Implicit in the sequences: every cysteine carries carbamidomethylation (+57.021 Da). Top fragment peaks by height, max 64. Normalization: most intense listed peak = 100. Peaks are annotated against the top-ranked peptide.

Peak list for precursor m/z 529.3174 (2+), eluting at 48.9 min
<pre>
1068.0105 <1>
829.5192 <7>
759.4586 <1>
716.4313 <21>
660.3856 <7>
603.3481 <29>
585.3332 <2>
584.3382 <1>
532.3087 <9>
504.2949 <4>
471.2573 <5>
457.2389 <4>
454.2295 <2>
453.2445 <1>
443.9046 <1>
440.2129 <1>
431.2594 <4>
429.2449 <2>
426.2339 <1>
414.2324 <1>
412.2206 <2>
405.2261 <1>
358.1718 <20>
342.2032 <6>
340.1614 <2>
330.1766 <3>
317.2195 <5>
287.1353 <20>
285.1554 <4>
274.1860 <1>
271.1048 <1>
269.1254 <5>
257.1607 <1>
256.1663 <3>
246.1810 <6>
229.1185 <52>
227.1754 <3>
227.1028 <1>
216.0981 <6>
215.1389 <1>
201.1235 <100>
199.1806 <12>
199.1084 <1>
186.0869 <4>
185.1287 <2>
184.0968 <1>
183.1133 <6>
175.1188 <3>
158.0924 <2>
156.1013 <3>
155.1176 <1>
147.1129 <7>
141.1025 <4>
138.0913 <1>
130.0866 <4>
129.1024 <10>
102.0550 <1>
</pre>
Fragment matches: {"129.1024": "y1-H2O", "130.0866": "y1-NH3", "147.1129": "y1", "158.0924": "NA-CO internal", "185.1287": "IA internal", "186.0869": "NA internal", "199.1806": "LL-CO internal", "201.1235": "a2", "216.0981": "TN internal", "227.1754": "LL internal", "229.1185": "b2", "246.1810": "y2", "269.1254": "ATN-H2O internal", "285.1554": "NAV internal", "287.1353": "ATN internal", "317.2195": "y3", "342.2032": "b3", "358.1718": "ATNA internal", "414.2324": "y4-NH3", "431.2594": "y4", "532.3087": "y5", "585.3332": "y6-H2O", "603.3481": "y6", "716.4313": "y7", "829.5192": "y8"}
Call: DLLIATNAVK (very high)
Formula: C47H84N12O15 | Mass error: +2.2 ppm | Intensity explained: 83% | Cleavages seen: 8 of 9 | Measured neutral mass: 1056.620 Da | Stretches of unproven order: D1-L2
Another precursor seems to contribute: IEKIDPEVGVVMVR [z=3] - y1 175.1188, y2 274.1860, y3 405.2261, y4 504.2949, y6 660.3856, y7 759.4586

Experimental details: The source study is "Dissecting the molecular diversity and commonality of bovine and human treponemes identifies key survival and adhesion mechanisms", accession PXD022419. Recorded for this sample: material: cell pellet. Enzyme used for proteolysis: trypsin. Spectrometer: Q Exactive.